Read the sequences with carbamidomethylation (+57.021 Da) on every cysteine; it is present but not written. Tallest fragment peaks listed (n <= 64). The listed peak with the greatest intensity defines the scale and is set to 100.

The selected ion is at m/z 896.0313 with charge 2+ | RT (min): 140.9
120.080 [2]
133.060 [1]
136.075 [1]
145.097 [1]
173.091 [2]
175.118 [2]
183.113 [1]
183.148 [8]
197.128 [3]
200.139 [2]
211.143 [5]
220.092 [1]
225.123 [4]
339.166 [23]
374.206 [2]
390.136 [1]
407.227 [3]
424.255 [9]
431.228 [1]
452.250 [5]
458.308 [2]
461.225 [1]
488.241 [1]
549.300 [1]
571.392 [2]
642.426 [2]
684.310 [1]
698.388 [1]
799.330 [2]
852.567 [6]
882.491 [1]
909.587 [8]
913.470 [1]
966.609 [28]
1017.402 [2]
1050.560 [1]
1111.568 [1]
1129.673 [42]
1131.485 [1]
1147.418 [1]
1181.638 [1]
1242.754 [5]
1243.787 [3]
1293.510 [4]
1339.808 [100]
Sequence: (pyro)-QLNIPIYGGPLALGLIR (confidence 0.99)
PTMs: cyclisation to pyroglutamate on the N-terminus | Elemental formula: C85H139N21O21 | Monoisotopic mass: 1790.0454 Da | Intensity explained: 88% | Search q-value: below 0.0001 | Source protein: Ribonuclease J 1 (rnj1, Q99V09) | Precursor neutral mass: 1790.048 Da | Order not fixed by the main ion series: Q1-L2, P10-L11, G14-I16
What each peak is:
175.118	y1 +R
458.308	y4 +GLI
571.392	y5 +L
642.426	y6 +A
852.567	y8 +PL
909.587	y9 +G
966.609	y10 +G
1129.673	y11 +Y
1242.754	y12 +I
1339.808	y13 +P
225.123	b2 +(pyro)-QL
339.166	b3 +N
452.250	b4 +I
549.300	b5 +P
197.128	a2
424.255	a4
183.148	internal IP-CO
211.143	internal IP
374.206	internal PIY
431.228	internal PIYG
136.075	imm(Y)

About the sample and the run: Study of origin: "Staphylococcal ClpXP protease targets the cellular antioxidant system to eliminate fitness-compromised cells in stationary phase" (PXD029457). Biological source: Staphylococcus aureus. The protein sample was treated with trypsin for digestion. The data come from Orbitrap Fusion Lumos.